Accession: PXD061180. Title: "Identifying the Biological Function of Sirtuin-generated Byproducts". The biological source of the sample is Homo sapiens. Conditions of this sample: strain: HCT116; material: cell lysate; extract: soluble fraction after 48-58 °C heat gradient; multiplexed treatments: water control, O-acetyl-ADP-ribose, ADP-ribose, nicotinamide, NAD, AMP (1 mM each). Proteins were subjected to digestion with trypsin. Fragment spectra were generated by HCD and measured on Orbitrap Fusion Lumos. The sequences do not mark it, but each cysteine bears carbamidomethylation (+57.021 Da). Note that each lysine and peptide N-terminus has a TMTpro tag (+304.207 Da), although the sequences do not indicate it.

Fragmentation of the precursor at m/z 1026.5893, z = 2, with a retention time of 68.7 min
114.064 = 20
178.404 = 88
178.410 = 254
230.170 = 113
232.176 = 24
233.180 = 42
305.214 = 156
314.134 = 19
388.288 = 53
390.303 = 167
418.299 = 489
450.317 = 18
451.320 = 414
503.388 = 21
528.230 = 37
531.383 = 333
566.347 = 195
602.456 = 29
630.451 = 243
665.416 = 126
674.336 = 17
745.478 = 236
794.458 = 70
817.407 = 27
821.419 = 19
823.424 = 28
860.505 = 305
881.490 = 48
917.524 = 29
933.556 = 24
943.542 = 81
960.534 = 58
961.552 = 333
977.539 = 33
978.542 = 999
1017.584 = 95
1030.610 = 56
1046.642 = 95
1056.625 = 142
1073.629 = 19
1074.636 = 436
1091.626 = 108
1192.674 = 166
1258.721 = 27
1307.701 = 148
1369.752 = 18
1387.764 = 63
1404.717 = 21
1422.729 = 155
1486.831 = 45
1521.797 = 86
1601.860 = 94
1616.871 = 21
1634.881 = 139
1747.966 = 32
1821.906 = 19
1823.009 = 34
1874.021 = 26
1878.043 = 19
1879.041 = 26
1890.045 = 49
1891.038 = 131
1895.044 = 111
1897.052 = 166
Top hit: ILVDDTLPSEVDK [99%]
Error: -0.3 ppm | Bond coverage: 12 of 12 | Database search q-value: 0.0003 | Protein: 116 kDa U5 small nuclear ribonucleoprotein component (EFTUD2, Q15029) | Residues: 744-756 | Termini: one end was not made by the enzyme | Order not fixed by the main ion series: none
Peak annotations:
cleaved tag: 305.214
int. PSE: 314.134
a1: 390.303
b1: 418.299
y1: 451.320
a2: 503.388
int. PSEVD: 528.230
b2: 531.383
y2: 566.347
a3: 602.456
b3: 630.451
y3: 665.416
b4: 745.478
y4: 794.458
b5: 860.505
y5: 881.490
a6: 933.556
b6-H2O: 943.542
y6-H2O: 960.534
b6: 961.552
y6: 978.542
precursor-H2O^2: 1017.584
a7: 1046.642
b7-H2O: 1056.625
b7: 1074.636
y7: 1091.626
y8: 1192.674
b9: 1258.721
y9: 1307.701
b10-H2O: 1369.752
b10: 1387.764
y10-H2O: 1404.717
y10: 1422.729
b11: 1486.831
y11: 1521.797
b12: 1601.860
y12-H2O: 1616.871
y12: 1634.881